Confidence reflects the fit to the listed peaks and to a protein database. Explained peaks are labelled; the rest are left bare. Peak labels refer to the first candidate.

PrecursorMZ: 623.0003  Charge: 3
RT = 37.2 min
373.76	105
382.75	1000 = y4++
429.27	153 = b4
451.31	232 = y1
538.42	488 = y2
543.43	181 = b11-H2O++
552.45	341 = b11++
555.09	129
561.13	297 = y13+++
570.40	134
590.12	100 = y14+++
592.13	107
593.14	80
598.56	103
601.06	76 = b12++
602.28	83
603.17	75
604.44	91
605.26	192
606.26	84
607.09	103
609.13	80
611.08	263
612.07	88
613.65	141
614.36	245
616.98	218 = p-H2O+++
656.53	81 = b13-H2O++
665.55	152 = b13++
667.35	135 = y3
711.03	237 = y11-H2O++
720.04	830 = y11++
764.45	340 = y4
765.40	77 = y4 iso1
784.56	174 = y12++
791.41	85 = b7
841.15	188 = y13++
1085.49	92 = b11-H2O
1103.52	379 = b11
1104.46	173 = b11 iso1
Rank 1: VSLEPHQGPGTPESK[+304.2071]
Confidence: 99%
Alternative assignments: -
Mods: a TMTpro tag on K15
Molecular formula: C75[13C]7H132N20[15N]2O27
Error: -0.9 ppm
Bond coverage: 9 of 14
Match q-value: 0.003
From protein: Nuclear mitotic apparatus protein 1 (NUMA1, Q14980)
Location: 1990-2004
Organism: Homo sapiens
Observed mass: 1865.979 Da
Residues whose order the peaks leave open: P5-Q7, G8-T11

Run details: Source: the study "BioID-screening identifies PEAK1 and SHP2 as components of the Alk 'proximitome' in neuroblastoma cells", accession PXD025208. Organism of origin: Homo sapiens. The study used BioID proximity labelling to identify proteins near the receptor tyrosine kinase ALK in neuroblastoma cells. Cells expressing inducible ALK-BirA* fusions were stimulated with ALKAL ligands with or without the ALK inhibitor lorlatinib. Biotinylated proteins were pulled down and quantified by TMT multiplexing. Streptavidin pull-down of biotinylated proteins, on-bead LysC/trypsin digestion, TMTpro 16-plex labelling, high-pH reversed-phase fractionation into 5 fractions; nanoLC C18 on Orbitrap Fusion Lumos, SPS-MS3 reporter quantitation. Sample details: strain: neuroblastoma cell line expressing inducible ALK-BirA*; material: cells; extract: streptavidin pull-down of biotinylated proteins. Digestion of the proteins employed trypsin. Instrument = Orbitrap Fusion Lumos; fragmentation = CID. MS2 resolution: low (0.5 m/z tolerance).